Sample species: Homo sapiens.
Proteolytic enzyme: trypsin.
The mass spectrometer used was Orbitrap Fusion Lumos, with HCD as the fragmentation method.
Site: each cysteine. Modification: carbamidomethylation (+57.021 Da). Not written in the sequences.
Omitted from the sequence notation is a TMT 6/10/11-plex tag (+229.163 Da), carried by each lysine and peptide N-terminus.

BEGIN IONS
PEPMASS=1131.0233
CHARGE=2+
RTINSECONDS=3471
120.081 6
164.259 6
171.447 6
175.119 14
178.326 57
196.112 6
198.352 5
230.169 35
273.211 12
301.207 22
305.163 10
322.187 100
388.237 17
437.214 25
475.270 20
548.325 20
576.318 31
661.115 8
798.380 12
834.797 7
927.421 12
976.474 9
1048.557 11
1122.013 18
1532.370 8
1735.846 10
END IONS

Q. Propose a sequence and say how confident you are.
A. ASSTPSSETQEEFVDDFR, 0.99

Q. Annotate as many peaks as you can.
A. y1 +R 175.119, y2 +F 322.187, y3 +D 437.214, y6 +FVD 798.380, y7 +E 927.421, b1 +A 301.207, b2 +S 388.237, b3 +S 475.270, b4 +T 576.318, b8 976.474, y2-NH3 305.163, a1 273.211, a4 548.325, p-H2O++ 1122.013, imm. F 120.081, tag ion 230.169

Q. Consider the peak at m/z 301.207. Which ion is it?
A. The ion b1 accounts for m/z 301.207: the first residue (A), charge 1+.

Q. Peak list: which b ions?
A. b1, b2, b3, b4 and b8.

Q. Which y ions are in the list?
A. y1, y2, y3, y6 and y7.

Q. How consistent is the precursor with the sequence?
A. Against the calculated m/z of 1131.0240, the error is -0.6 ppm.